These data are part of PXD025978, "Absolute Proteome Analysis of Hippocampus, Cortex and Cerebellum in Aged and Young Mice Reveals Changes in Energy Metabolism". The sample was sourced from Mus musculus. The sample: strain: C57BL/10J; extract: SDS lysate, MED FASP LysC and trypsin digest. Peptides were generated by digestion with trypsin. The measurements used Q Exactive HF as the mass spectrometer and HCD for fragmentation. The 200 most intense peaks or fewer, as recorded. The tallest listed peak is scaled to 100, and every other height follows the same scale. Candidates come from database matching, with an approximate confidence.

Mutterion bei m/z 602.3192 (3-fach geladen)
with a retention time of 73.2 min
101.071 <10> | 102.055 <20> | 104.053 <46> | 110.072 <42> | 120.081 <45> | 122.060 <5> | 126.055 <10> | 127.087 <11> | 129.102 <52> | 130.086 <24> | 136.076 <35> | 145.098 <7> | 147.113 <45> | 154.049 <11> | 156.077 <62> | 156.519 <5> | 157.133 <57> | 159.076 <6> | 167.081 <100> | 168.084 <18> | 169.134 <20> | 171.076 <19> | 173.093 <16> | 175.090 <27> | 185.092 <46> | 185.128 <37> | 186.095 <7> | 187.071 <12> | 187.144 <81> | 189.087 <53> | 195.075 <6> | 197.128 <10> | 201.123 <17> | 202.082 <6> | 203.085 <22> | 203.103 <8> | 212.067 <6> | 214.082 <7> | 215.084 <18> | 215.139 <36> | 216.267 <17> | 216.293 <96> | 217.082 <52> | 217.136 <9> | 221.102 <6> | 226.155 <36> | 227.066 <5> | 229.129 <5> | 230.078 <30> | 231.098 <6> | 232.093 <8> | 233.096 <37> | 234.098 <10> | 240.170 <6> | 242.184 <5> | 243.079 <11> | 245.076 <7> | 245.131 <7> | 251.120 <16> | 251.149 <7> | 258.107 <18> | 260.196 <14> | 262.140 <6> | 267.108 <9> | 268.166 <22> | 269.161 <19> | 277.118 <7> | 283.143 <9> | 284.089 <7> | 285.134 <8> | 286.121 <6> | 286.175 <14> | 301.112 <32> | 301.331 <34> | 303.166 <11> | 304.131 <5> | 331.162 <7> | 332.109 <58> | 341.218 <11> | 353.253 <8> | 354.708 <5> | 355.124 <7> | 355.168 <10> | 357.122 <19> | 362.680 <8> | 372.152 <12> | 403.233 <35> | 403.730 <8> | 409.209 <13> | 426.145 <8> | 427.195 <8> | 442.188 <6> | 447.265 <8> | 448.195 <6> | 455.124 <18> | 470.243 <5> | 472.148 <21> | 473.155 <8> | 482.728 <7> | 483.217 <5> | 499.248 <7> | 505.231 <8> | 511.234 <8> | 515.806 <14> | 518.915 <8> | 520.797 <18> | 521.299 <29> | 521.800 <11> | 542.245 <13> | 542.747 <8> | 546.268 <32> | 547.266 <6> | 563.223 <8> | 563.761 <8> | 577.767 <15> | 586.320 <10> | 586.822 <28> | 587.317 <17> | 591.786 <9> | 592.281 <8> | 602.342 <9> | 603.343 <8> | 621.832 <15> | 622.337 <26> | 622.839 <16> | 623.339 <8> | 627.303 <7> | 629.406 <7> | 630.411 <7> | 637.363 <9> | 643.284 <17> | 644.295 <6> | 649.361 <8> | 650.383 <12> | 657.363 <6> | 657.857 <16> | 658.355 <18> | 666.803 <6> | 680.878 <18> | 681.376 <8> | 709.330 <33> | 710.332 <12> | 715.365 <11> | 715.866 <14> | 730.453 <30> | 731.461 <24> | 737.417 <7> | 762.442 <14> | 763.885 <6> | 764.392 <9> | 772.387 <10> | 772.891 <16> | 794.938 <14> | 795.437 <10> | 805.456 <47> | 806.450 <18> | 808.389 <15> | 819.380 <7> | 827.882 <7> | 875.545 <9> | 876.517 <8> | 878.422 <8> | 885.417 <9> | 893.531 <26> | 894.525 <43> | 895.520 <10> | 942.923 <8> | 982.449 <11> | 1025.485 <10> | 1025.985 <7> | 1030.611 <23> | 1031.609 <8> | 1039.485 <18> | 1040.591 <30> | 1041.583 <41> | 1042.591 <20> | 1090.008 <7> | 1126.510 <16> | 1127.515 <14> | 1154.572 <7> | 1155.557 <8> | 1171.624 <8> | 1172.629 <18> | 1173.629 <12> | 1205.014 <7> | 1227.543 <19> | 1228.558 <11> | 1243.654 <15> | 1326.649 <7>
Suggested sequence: SEDLSSGVPKPPAASILH
Confidence: probable
Modifications: none | Calculated mass: 1803.9367 Da | Precursor error: -0.5 ppm | Explained intensity: 16% | Backbone bonds with an ion: 9 of 17 | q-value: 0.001 | Protein's organism: Mus musculus | Measured neutral mass: 1803.936 Da | Residues the ladder does not order: S1-E2, S6-V8, P9-K10, P12-I16
Fragment ions:
ion	m/z
imm E	102.055
imm H	110.072
y(1)	156.077
a(2)	189.087
b(2)	217.082
y(2)-H2O	251.149
y(2)	269.161
b(3)	332.109
y(7)++	354.708
y(8)++	403.233
y(10)++	515.806
y(13)++	637.363
y(14)++	680.878
y(14)++ M+1	681.376
y(15)++	737.417
y(16)++	794.938
y(16)++ M+1	795.437
y(8)	805.456
y(10)	1030.611
y(10) M+1	1031.609